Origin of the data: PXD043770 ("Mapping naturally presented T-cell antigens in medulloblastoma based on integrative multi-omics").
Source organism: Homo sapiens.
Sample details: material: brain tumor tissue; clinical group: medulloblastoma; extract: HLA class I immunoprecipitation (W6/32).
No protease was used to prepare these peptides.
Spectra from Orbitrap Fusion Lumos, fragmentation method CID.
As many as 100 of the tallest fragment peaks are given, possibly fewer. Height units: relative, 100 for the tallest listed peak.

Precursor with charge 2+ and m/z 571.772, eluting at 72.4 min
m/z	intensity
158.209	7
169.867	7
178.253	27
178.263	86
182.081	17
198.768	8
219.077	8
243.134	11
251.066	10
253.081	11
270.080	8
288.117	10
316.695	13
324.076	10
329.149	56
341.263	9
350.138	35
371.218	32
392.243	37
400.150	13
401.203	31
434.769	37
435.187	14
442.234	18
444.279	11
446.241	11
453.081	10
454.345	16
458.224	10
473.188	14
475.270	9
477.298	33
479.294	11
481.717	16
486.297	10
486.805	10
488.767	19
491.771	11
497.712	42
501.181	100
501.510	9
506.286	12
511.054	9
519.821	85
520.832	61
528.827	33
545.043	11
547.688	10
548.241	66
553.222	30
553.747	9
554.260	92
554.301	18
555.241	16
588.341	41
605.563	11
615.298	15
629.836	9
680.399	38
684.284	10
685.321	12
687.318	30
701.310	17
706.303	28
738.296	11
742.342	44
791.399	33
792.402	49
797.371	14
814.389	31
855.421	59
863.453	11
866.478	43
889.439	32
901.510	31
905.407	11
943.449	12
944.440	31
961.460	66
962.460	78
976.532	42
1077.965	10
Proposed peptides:
1. GTELGNELFY (almost certain)
Modifications: none
Monoisotopic mass: 1141.5292 Da
Cleavages seen: 6 of 9
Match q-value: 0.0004
Protein: Sphingosine-1-phosphate phosphatase 1 (SGPP1, Q9BX95)
Location: 135-144
Taxon: Homo sapiens
Precursor neutral mass: 1141.529 Da
Residues the ladder does not order: G1-E3, N6-E7
Fragment assignments: 182.08 -> y1, 288.12 -> b3, 329.15 -> y2, 401.20 -> b4, 442.23 -> y3, 458.22 -> b5, 554.26 -> b6-H2O, 555.24 -> b6-NH3, 684.28 -> b7-NH3, 685.32 -> y5, 701.31 -> b7, 742.34 -> y6, 797.37 -> b8-NH3, 814.39 -> b8, 855.42 -> y7, 943.45 -> b9-H2O, 944.44 -> b9-NH3, 961.46 -> b9, 962.46 -> b9 iso1